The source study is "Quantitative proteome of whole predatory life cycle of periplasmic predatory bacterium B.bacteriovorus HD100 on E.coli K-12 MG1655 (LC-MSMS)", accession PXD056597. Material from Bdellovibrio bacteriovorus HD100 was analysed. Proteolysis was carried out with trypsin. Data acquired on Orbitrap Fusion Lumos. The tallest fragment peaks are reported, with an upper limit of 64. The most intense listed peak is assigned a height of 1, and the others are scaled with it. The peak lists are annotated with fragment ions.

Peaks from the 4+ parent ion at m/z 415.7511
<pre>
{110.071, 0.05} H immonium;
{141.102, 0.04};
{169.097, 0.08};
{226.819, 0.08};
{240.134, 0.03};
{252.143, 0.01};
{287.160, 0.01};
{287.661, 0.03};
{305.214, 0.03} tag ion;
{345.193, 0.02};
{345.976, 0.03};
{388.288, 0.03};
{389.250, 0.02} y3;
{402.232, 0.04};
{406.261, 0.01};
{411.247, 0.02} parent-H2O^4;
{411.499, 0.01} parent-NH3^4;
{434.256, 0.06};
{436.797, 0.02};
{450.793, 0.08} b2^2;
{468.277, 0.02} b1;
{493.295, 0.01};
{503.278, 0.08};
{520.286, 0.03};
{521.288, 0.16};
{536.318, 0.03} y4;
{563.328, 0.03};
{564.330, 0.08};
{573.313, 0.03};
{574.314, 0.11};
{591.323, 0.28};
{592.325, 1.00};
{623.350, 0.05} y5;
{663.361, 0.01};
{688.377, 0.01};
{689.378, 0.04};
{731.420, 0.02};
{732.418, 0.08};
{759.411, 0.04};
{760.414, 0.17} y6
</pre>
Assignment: (+304.21)-YK(+304.21)HSFTLR [fairly confident]
Modifications: a TMTpro tag on the N-terminus and a TMTpro tag on K2
Chemical formula: C65[13C]14H124N16[15N]4O18
Theoretical neutral mass: 1658.9754 Da
Matched intensity: 16%
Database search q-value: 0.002
Protein: Uncharacterized protein (Bd3697, Q6MH60)
Position in protein: 201-208
Organism: Bdellovibrio bacteriovorus
Order not fixed by the main ion series: T6-R8